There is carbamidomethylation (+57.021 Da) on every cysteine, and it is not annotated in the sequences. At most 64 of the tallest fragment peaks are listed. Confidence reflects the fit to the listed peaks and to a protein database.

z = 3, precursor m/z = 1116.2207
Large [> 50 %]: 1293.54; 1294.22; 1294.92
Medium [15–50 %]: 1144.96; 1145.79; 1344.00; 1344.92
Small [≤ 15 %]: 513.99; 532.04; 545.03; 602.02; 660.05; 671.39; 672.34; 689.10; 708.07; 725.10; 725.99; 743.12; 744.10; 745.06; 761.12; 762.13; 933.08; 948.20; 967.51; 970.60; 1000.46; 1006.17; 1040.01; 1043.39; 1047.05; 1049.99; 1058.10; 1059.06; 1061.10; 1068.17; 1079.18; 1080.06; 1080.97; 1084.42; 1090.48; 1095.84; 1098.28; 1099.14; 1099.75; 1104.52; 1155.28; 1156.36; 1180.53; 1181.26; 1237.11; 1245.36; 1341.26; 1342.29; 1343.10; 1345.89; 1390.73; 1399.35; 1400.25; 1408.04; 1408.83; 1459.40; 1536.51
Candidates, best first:
* AEETTQTPEAPVPVEEVVVPEAEKPVAEDEK: strong
Elemental formula: C145H232N34O56 | Calculated mass: 3345.6351 Da | Intensity explained: 43% | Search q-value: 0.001 | Precursor neutral mass: 3345.640 Da | Stretches of unproven order: A1-T5, P8-E9, P13-V19, P20-K31
Annotated peaks: 1293.54 -> y24²⁺ | 1344.00 -> y25²⁺ | 1144.96 -> y21²⁺ | 761.12 -> b7 | 1155.28 -> b11 | 671.39 -> y12²⁺ | 743.12 -> b7-H2O | 1180.53 -> y22²⁺ | 1156.36 -> b11 isotope | 762.13 -> b7 isotope | 1098.28 -> y10-NH3 | 660.05 -> b6 | 1047.05 -> y19²⁺ | 1099.14 -> y10-NH3 isotope | 1408.04 -> y26²⁺ | 532.04 -> b5 | 513.99 -> b5-H2O

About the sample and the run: The sample was digested using trypsin. Peptide fragmentation: CID. Expect fragment mass errors of up to 0.5 m/z.